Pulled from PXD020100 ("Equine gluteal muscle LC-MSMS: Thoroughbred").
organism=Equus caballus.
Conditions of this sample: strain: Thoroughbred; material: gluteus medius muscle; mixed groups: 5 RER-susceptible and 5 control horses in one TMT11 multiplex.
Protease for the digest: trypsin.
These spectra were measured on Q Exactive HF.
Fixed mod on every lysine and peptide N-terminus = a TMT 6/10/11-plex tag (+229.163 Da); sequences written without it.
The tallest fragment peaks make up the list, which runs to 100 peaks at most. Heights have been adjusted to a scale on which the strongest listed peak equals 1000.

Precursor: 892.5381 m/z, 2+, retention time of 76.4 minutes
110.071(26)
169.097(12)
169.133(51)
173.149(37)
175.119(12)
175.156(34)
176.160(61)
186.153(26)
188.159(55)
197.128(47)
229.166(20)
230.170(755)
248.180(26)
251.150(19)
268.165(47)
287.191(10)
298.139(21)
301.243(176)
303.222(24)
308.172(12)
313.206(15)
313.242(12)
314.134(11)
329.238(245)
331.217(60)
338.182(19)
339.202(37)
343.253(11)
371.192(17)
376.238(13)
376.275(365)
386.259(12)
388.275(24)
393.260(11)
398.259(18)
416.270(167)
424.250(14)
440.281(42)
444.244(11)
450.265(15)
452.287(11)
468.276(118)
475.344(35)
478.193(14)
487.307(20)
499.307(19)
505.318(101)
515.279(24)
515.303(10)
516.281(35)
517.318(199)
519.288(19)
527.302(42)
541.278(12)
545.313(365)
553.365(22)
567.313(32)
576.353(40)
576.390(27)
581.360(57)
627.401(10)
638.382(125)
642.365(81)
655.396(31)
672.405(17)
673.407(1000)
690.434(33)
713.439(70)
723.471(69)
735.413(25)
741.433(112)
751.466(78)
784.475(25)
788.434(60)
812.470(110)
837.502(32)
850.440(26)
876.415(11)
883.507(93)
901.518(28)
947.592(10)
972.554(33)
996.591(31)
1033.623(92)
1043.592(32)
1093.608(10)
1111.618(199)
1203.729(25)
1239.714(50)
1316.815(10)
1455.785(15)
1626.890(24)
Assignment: THLGLPVFNTVK
ID confidence: 99%
Could also be: none found
Molecular formula: C78[13C]8H140N18[15N]2O20
Monoisotopic mass: 1783.0762 Da
Intensity explained: 52%
Backbone bonds with an ion: 10 of 11
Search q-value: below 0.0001
Observed mass: 1783.062 Da
Peak identities:
673.407 → y_4-NH3+
230.170 → tag ion
376.275 → y_1+
517.318 → y_7++
638.382 → b_4+
468.276 → b_2+
1033.623 → y_7+
751.466 → b_5+
723.471 → a_5+
331.217 → b_1+
581.360 → b_3+
268.165 → GLP internal
440.281 → a_2+
475.344 → y_2+
690.434 → y_4+
837.502 → y_5+
576.390 → y_3+
110.071 → immonium H
1203.729 → y_9+
303.222 → a_1+
553.365 → a_3+
450.265 → b_2-H2O+
308.172 → HLG internal
1316.815 → y_10+
947.592 → b_7+
Likely also present: VSEPVAALDPAEK, charge 2, m/z 892.51; its peaks: b_2+ 416.270, y_2+ 505.318, b_3+ 545.313, y_3+ 576.353, b_4+ 642.365, b_5+ 741.433, y_5+ 788.434, b_6+ 812.470, b_7+ 883.507, y_6+ 901.518, y_7+ 972.554, b_8+ 996.591, y_8+ 1043.592, b_9+ 1111.618, y_10+ 1239.714, y_12+ 1455.785